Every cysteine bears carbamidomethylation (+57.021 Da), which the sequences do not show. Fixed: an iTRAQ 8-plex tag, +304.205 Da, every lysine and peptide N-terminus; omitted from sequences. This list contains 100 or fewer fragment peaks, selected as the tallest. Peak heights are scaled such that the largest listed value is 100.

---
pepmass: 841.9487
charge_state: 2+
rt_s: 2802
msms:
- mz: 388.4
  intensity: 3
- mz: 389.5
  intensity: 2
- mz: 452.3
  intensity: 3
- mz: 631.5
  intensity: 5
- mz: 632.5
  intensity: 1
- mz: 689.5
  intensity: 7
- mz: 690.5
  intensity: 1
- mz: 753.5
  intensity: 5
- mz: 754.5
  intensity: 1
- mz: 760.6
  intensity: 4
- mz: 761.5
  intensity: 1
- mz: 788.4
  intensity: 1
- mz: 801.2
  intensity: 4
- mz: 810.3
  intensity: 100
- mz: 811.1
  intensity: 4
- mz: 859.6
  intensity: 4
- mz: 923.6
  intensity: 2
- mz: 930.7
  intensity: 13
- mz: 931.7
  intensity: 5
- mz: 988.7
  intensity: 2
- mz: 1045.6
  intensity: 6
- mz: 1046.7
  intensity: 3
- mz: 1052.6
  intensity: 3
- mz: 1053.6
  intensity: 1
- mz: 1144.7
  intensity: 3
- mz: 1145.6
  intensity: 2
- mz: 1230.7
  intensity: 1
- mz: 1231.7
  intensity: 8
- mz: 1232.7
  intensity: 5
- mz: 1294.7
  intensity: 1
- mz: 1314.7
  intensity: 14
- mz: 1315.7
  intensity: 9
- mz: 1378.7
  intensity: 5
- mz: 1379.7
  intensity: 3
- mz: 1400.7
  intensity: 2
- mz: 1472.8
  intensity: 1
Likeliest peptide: M[Oxidation]SVDAVEIETLR, 99%
Modified residues: oxidation on M1; Chemical formula: C64[13C]7H123N18[15N]O25S; Calculated mass: 1681.8863 Da; Mass error: -2.1 ppm; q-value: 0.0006; Residues the ladder does not order: I8-E9, T10-R12
Ions assigned:
mz,ion
452.3,b1
631.5,y5
632.5,y5 M+1
753.5,b4
754.5,b4 M+1
760.6,y6
761.5,y6 M+1
859.6,y7
923.6,b6
930.7,y8
931.7,y8 M+1
1045.6,y9
1046.7,y9 M+1
1052.6,b7
1053.6,b7 M+1
1144.7,y10
1145.6,y10 M+1
1231.7,y11
1232.7,y11 M+1
1294.7,b9

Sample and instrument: This one is from Rattus rattus. Conditions of this sample: material: INS-1E insulinoma cells; strain: INS-1E. Protease used: trypsin. Spectra were acquired by CID fragmentation; the instrument was LTQ Orbitrap Velos. Fragments were measured at unit resolution, so match them within 0.5 m/z.